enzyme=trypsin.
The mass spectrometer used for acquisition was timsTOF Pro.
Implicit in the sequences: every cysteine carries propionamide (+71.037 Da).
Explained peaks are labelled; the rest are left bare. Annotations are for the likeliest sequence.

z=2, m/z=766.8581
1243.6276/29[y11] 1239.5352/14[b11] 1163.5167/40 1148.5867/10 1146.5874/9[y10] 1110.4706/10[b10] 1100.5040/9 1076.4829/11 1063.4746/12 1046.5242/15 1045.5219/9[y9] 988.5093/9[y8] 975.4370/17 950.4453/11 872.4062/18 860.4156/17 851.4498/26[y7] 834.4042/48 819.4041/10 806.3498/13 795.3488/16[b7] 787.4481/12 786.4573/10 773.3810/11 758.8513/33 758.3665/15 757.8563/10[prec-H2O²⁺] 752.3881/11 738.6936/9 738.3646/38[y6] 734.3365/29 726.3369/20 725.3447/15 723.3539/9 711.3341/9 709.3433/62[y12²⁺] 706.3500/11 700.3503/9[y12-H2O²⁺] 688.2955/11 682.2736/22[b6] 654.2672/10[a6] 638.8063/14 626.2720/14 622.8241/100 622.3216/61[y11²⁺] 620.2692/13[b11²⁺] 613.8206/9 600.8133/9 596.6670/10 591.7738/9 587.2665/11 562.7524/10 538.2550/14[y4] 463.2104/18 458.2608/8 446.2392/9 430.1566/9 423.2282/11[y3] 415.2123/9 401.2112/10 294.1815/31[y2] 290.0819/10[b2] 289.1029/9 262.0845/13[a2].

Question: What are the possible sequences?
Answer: DCPTGHLTVDEFK
Est. probability: 99%

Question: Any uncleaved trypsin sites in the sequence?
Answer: Zero missed sites.

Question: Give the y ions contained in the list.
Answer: y2, y3, y4, y6, y7, y8, y9, y10, y11 and y12.

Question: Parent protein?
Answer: Hippocalcin-like protein 1 (HPCAL1, P37235), residues 37 to 49.

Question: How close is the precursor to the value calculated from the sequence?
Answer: m/z calculated: 766.8561. Resulting error: +2.6 ppm.